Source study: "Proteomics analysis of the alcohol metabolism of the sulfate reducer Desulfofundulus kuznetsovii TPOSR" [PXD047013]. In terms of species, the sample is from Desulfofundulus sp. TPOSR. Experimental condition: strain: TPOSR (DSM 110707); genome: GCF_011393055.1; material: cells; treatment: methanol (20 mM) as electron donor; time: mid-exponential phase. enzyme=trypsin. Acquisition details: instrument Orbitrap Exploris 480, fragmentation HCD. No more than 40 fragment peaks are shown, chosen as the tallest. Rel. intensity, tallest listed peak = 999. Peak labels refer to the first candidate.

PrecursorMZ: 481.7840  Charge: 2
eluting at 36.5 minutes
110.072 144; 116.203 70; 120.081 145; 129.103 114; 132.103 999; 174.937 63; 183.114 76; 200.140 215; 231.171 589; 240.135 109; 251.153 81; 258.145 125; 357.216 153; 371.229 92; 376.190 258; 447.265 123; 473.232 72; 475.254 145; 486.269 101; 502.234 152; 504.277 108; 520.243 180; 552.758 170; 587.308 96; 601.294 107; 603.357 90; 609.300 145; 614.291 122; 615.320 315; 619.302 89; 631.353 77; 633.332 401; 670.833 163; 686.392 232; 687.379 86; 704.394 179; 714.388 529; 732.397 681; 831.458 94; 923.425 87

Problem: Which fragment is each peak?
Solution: 132.103 = y1 +L; 231.171 = y2 +V; 258.145 = b2 +EK; 520.243 = b4 +FD; 633.332 = b5 +L; 732.397 = b6 +V; 831.458 = b7 +V; 240.135 = b2-H2O; 502.234 = b4-H2O; 615.320 = b5-H2O; 714.388 = b6-H2O; 376.190 = int. FDL; 475.254 = int. FDLV; 120.081 = imm. F

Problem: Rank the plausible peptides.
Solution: EKFDLVVL
ID confidence: 99%

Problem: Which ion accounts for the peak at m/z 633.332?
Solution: The ion b5 gives the peak at m/z 633.332; it corresponds to the first 5 residues (EKFDL), charge 1+.

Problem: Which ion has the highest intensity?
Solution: m/z 132.103 is due to y1, that is, the last residue (L), charge 1+.